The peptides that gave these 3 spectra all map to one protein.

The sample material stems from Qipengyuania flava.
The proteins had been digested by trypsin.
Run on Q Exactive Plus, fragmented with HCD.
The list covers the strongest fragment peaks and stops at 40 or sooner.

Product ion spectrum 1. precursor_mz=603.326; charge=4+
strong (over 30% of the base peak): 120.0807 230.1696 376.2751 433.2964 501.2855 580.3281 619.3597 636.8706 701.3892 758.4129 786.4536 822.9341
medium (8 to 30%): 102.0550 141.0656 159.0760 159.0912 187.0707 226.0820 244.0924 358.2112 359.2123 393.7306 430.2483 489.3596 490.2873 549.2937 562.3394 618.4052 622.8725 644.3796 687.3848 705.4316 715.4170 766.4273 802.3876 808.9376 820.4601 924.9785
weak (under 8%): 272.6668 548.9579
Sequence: [TMT6plex]-EAAWDK[TMT6plex]LENEFGEGK[TMT6plex]
Est. probability: 99%
Lower-ranked matches: none in contention
What each peak is:
* 102.0550 = immonium E
* 120.0807 = immonium F
* 159.0760 = internal GE-28
* 159.0912 = immonium W
* 187.0707 = internal GE
* 226.0820 = internal EN-18
* 230.1696 = tag ion
* 244.0924 = internal EN
* 272.6668 = y_3-18^2
* 359.2123 = b_1
* 376.2751 = y_1
* 430.2483 = b_2
* 433.2964 = y_2
* 501.2855 = b_3
* 562.3394 = y_3
* 580.3281 = b_6^2
* 619.3597 = y_4
* 636.8706 = b_7^2
* 701.3892 = b_8^2
* 715.4170 = internal DK[TMT6plex]LE
* 758.4129 = b_9^2
* 766.4273 = y_5
* 802.3876 = b_5
* 822.9341 = b_10^2
* 924.9785 = b_12^2

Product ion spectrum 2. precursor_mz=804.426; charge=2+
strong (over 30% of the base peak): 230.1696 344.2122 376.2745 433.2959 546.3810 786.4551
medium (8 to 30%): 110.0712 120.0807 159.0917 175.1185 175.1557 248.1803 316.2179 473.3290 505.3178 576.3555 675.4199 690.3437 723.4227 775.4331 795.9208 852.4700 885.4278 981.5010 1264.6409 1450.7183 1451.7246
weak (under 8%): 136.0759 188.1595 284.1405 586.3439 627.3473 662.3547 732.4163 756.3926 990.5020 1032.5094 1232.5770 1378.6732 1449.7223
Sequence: [TMT6plex]-NPWEEFAEK[TMT6plex]
Est. probability: 99%
Lower-ranked matches: none in contention
What each peak is:
* 120.0807 = immonium F
* 159.0917 = immonium W
* 230.1696 = tag ion
* 316.2179 = a_1
* 344.2122 = b_1
* 376.2745 = y_1
* 505.3178 = y_2
* 576.3555 = y_3
* 627.3473 = b_3
* 723.4227 = y_4
* 756.3926 = b_4
* 795.9208 = parent-17^2
* 852.4700 = y_5
* 885.4278 = b_5
* 981.5010 = y_6
* 1032.5094 = b_6
* 1232.5770 = b_8
* 1264.6409 = y_8

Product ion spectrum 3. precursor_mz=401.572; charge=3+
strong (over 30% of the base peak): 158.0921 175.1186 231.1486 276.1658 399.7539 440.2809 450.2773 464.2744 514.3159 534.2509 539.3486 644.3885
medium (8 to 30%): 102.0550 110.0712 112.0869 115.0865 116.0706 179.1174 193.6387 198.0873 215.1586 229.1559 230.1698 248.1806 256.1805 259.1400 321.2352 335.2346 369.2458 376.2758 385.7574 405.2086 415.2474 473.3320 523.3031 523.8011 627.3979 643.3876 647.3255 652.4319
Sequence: [TMT6plex]-RAVLEETR
Est. probability: 99%
Lower-ranked matches: none in contention
What each peak is:
* 102.0550 = immonium E
* 112.0869 = immonium R-17
* 158.0921 = y_1-17
* 175.1186 = y_1
* 193.6387 = b_1^2
* 229.1559 = b_2^2
* 230.1698 = tag ion
* 259.1400 = y_2-17
* 276.1658 = y_2
* 335.2346 = b_4^2
* 399.7539 = b_5^2
* 405.2086 = y_3
* 440.2809 = b_2-17
* 464.2744 = b_6^2
* 534.2509 = y_4
* 539.3486 = b_3-17
* 652.4319 = b_4-17

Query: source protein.
30S ribosomal protein S1 (D0Y83_12225, A0A222ETR1).

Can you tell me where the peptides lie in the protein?
EAAWDKLENEFGEGK (101-115), RAVLEETR (180-187), NPWEEFAEK (361-369).

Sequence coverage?
In residues: 32 of 567, or 6%.